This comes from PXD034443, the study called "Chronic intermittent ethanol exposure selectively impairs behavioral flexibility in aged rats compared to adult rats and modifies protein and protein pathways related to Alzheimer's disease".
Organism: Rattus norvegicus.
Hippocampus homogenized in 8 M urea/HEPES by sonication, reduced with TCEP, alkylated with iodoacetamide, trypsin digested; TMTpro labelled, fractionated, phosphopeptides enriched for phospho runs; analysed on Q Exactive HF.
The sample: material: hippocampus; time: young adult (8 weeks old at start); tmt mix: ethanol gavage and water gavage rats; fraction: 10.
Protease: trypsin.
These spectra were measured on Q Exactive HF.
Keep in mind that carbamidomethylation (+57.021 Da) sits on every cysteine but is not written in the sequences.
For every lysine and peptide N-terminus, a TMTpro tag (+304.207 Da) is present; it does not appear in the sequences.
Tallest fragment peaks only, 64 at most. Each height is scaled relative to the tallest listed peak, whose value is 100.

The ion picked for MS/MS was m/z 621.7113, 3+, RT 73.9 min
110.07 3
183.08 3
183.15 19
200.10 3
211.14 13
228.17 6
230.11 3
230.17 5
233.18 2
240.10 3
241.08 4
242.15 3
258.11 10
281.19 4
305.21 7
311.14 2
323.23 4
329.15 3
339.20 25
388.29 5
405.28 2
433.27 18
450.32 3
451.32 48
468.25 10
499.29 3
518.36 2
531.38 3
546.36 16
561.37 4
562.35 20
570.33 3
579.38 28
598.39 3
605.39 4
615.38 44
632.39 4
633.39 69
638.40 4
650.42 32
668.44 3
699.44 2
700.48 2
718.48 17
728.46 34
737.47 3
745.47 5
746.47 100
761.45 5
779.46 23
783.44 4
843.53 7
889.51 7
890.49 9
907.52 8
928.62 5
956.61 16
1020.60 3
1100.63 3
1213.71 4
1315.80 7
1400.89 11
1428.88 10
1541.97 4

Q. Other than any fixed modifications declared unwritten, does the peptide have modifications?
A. Modifications to report: none.

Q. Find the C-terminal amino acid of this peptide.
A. Lysine, i.e. K.

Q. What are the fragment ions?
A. 451.32 [y1 +K] | 579.38 [y2 +Q] | 650.42 [y3 +A] | 779.46 [y4 +E] | 907.52 [y5 +Q] | 1020.60 [y6 +L] | 433.27 [b1 +Q] | 546.36 [b2 +L] | 633.39 [b3 +S] | 746.47 [b4 +L] | 843.53 [b5 +P] | 956.61 [b6 +L] | 1213.71 [b8 +QE] | 561.37 [y2-H2O] | 562.35 [y2-NH3] | 761.45 [y4-H2O] | 889.51 [y5-H2O] | 890.49 [y5-NH3] | 1100.63 [y7-NH3] | 615.38 [b3-H2O] | 728.46 [b4-H2O] | 405.28 [a1] | 518.36 [a2] | 605.39 [a3] | 718.48 [a4] | 928.62 [a6] | 183.15 [internal LP-CO] | 200.10 [internal AQ] | 211.14 [internal LP] | 230.11 [internal QE-CO] | 240.10 [internal QE-H2O] | 242.15 [internal LQ] | 258.11 [internal QE] | 311.14 [internal QEA-H2O] | 329.15 [internal QEA] | 339.20 [internal PLQ] | 468.25 [internal PLQE] | 305.21 [intact tag]

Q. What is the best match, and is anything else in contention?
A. QLSLPLQEAQK
Posterior probability: 99%
Other candidates: none in contention

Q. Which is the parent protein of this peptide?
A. AP-2 complex subunit alpha (Ap2a1, A0A8I6A4J2), residues 921 to 931.

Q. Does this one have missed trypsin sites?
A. No site was missed.

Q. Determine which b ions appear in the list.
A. b1, b2, b3, b4, b5, b6 and b8.